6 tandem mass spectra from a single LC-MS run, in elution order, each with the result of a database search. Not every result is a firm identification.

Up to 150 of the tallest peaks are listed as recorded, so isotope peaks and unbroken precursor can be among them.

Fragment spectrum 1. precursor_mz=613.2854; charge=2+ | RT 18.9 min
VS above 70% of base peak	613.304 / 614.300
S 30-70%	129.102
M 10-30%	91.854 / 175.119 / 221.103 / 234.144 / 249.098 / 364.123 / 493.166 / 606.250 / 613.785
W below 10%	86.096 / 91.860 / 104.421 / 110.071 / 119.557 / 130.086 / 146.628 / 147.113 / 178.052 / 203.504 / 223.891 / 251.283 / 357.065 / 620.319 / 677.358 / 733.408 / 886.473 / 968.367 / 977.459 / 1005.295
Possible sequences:
* [Gln->pyro-Glu]-QHDELKEESK (0.99)
Theoretical neutral mass: 1224.5622 Da | Share of listed intensity explained: 38% | Backbone bonds with an ion: 6 of 9 | Protein: Myosin-2 (MYO2, P19524) | Residues: 1034-1043 | Protein's organism: Saccharomyces cerevisiae | Neutral mass: 1224.556 Da
Identified fragments: 86.096 imm. L/I, 110.071 imm. H, 129.102 y1-H2O, 130.086 y1-NH3, 147.113 y1, 221.103 a2, 234.144 y2, 249.098 b2, 364.123 b3, 493.166 b4, 606.250 b5, 620.319 y5, 733.408 y6

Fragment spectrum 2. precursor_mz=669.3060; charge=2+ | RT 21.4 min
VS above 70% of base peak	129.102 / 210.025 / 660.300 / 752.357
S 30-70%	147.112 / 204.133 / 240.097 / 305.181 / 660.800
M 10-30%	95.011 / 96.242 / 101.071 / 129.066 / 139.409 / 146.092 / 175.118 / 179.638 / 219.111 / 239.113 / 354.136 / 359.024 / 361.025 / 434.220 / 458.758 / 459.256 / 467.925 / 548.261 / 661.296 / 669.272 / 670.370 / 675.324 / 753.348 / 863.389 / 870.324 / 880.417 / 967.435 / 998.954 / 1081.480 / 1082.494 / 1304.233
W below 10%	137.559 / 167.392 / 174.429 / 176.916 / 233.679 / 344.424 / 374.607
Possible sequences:
* QQNSQGFNESAK (0.99)
Theoretical neutral mass: 1336.6008 Da | Share of listed intensity explained: 56% | Backbone bonds with an ion: 8 of 11 | Protein: Protein transport protein SFT2 (SFT2, P38166) | Residues: 25-36 | Protein's organism: Saccharomyces cerevisiae | Neutral mass: 1336.597 Da
Identified fragments: 101.071 a1, 129.102 y1-H2O, 147.112 y1, 239.113 b2-H2O, 240.097 b2-NH3, 305.181 y3, 354.136 b3-NH3, 434.220 y4, 548.261 y5, 660.300 precursor-H2O²⁺, 660.800 precursor-H2O²⁺ isotope, 661.296 precursor-H2O²⁺ 2nd isotope, 752.357 y7, 863.389 y8-NH3, 880.417 y8, 967.435 y9, 1081.480 y10

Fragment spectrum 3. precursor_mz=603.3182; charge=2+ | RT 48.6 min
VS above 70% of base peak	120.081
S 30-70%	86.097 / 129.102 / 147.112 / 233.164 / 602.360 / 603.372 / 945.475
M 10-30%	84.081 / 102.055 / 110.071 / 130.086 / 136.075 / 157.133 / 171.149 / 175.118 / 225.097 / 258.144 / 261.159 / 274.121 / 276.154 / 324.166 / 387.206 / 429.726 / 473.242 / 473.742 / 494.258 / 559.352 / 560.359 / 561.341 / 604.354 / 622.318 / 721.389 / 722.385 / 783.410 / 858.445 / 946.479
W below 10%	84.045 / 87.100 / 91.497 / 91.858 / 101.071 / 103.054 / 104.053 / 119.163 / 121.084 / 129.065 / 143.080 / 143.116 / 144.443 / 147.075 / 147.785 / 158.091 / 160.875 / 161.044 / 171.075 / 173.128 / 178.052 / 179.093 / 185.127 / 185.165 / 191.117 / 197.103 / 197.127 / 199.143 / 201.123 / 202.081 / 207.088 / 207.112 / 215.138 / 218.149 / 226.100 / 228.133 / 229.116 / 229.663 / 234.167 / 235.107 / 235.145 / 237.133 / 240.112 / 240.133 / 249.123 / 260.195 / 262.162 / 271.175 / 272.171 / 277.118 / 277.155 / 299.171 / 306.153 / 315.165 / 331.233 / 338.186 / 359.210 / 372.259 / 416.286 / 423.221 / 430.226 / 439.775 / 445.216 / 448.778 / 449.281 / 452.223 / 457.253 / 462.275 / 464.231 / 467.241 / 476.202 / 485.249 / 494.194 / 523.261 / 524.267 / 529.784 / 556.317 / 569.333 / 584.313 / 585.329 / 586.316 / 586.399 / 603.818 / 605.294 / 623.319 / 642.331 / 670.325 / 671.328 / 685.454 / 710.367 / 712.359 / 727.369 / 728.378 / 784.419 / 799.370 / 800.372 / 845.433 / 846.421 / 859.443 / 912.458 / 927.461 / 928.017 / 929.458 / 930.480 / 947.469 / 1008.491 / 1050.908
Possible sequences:
* FISHVQAFEK (0.99)
Theoretical neutral mass: 1204.6241 Da | Share of listed intensity explained: 62% | Backbone bonds with an ion: 9 of 9 | Protein: Clustered mitochondria protein 1 (CLU1, Q03690) | Residues: 302-311 | Protein's organism: Saccharomyces cerevisiae | Neutral mass: 1204.622 Da
Identified fragments: 84.045 imm. E-H2O, 84.081 imm. K-NH3, 86.097 imm. L/I, 87.100 imm. L/I isotope, 101.071 imm. Q, 102.055 imm. E, 110.071 imm. H, 120.081 imm. F, 121.084 imm. F isotope, 129.102 y1-H2O, 130.086 y1-NH3, 147.112 y1, 173.128 internal-IS-CO, 197.103 internal-SH-CO, 201.123 internal-IS, 207.088 internal-SH-H2O, 225.097 internal-SH, 226.100 internal-SH isotope, 228.133 internal-VQ, 233.164 a2, 234.167 a2 isotope, 237.133 internal-HV, 249.123 internal-FE-CO, 258.144 y2-H2O, 261.159 b2, 262.162 b2 isotope, 276.154 y2, 277.118 internal-FE, 277.155 y2 isotope, 299.171 internal-VQA, 306.153 internal-SHV-H2O, 324.166 internal-SHV, 423.221 y3, 429.726 y7²⁺, 430.226 y7²⁺ isotope, 452.223 internal-SHVQ, 457.253 a4, 464.231 y8-H2O²⁺, 467.241 b4-H2O, 473.242 y8²⁺, 473.742 y8²⁺ isotope, 485.249 b4, 494.258 y4, 529.784 y9²⁺, 584.313 b5, 605.294 y5-NH3, 622.318 y5, 623.319 y5 isotope, 721.389 y6, 783.410 b7, 784.419 b7 isotope, 858.445 y7, 859.443 y7 isotope, 927.461 y8-H2O, 930.480 b8, 945.475 y8, 946.479 y8 isotope

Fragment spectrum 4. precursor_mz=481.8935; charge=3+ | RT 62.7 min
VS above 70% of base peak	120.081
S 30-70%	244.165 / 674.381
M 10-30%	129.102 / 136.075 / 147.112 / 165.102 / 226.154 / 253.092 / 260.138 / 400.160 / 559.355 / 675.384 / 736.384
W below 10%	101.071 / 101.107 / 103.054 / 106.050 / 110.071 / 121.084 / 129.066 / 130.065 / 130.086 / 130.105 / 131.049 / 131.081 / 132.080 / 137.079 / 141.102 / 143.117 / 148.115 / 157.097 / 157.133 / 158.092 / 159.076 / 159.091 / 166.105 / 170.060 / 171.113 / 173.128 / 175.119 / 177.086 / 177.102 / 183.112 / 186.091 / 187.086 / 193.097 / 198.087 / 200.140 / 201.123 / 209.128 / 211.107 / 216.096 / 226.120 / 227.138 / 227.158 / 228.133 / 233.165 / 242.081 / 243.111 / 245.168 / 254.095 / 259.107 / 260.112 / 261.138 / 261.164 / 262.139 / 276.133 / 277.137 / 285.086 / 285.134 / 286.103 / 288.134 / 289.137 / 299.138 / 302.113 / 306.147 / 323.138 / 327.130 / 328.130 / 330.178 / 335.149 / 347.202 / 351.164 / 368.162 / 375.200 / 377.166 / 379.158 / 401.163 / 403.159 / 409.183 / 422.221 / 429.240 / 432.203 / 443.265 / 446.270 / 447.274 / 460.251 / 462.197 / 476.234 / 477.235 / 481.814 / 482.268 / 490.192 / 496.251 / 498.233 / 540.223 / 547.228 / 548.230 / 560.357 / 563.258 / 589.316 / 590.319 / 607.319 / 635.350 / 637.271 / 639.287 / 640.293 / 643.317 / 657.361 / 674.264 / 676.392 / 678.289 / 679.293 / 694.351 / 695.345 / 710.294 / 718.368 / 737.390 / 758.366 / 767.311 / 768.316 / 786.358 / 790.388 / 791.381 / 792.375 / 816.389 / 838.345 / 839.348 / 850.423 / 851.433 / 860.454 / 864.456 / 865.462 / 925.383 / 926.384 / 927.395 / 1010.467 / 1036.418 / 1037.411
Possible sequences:
* FQSAGYFFHDPK (0.99)
Theoretical neutral mass: 1442.6619 Da | Share of listed intensity explained: 41% | Backbone bonds with an ion: 7 of 11 | Protein: 4-aminobutyrate aminotransferase (UGA1, P17649) | Residues: 328-339 | Protein's organism: Saccharomyces cerevisiae | Neutral mass: 1442.659 Da
Identified fragments: 101.071 imm. Q, 101.107 imm. K, 110.071 imm. H, 120.081 imm. F, 121.084 imm. F isotope, 129.102 y1-H2O, 130.086 y1-NH3, 130.105 y1-H2O isotope, 136.075 imm. Y, 137.079 imm. Y isotope, 147.112 y1, 148.115 y1 isotope, 198.087 internal-SAG-H2O, 216.096 internal-SAG, 226.154 y2-H2O, 227.138 y2-NH3, 227.158 y2-H2O isotope, 244.165 y2, 245.168 y2 isotope, 259.107 b2-NH3, 260.112 b2-NH3 isotope, 276.133 b2, 277.137 b2 isotope, 368.162 internal-GYF, 379.158 internal-SAGY, 400.160 internal-FHD, 401.163 internal-FHD isotope, 432.203 internal-FFH, 496.251 y4, 547.228 internal-FFHD, 548.230 internal-FFHD isotope, 643.317 y5, 790.388 y6, 1010.467 y8

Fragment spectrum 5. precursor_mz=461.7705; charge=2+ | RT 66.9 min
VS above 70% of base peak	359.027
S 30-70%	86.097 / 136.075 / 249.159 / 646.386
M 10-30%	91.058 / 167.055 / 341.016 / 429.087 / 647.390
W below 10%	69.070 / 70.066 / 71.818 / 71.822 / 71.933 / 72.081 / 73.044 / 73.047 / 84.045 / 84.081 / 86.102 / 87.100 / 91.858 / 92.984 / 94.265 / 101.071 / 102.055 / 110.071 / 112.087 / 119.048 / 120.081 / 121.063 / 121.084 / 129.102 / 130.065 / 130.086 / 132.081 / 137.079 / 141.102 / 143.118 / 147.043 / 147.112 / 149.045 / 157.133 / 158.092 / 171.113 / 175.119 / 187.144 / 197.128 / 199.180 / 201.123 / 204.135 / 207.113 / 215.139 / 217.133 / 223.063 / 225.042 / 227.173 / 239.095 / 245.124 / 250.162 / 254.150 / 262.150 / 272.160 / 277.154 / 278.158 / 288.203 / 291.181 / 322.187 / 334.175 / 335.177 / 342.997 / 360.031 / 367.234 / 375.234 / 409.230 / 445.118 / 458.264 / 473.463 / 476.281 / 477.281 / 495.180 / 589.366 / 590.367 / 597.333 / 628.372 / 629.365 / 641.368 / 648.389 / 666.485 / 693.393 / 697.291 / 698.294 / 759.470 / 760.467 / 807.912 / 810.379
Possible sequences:
* YLGITLSR (0.99)
Theoretical neutral mass: 921.5284 Da | Share of listed intensity explained: 48% | Backbone bonds with an ion: 7 of 7 | Protein: CTP synthase 2 (URA8, P38627) | Residues: 77-84 | Protein's organism: Saccharomyces cerevisiae | Neutral mass: 921.526 Da
Identified fragments: 86.097 imm. L/I, 87.100 imm. L/I isotope, 112.087 imm. R-NH3, 136.075 imm. Y, 137.079 imm. Y isotope, 143.118 internal-LG-CO, 158.092 y1-NH3, 171.113 internal-LG, 175.119 y1, 187.144 internal-IT-CO, 197.128 internal-IT-H2O, 201.123 internal-LS, 215.139 internal-IT, 245.124 y2-NH3, 249.159 a2, 250.162 a2 isotope, 254.150 internal-GIT-H2O, 262.150 y2, 272.160 internal-GIT, 277.154 b2, 278.158 b2 isotope, 334.175 b3, 335.177 b3 isotope, 375.234 y3, 476.281 y4, 477.281 y4 isotope, 589.366 y5, 590.367 y5 isotope, 628.372 y6-H2O, 629.365 y6-NH3, 646.386 y6, 647.390 y6 isotope, 648.389 y6 2nd isotope, 759.470 y7, 760.467 y7 isotope

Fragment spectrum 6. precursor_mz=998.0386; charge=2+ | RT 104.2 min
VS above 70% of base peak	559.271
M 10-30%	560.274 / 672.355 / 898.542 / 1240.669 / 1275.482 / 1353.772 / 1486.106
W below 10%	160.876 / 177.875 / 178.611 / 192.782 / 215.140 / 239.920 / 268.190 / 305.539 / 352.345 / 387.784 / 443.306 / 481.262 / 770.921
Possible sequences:
* ANANTGILLNDLLLPEEGK (0.60)
Neutral mass: 1994.063 Da
Identified fragments: 559.271 y5, 560.274 y5 isotope, 672.355 y6, 1240.669 y11, 1353.772 y12

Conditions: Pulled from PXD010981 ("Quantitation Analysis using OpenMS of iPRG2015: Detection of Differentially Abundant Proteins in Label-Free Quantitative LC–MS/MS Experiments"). Sample species: Saccharomyces cerevisiae. For digestion, trypsin was used. Instrument used: Q Exactive. Fragmentation used: HCD.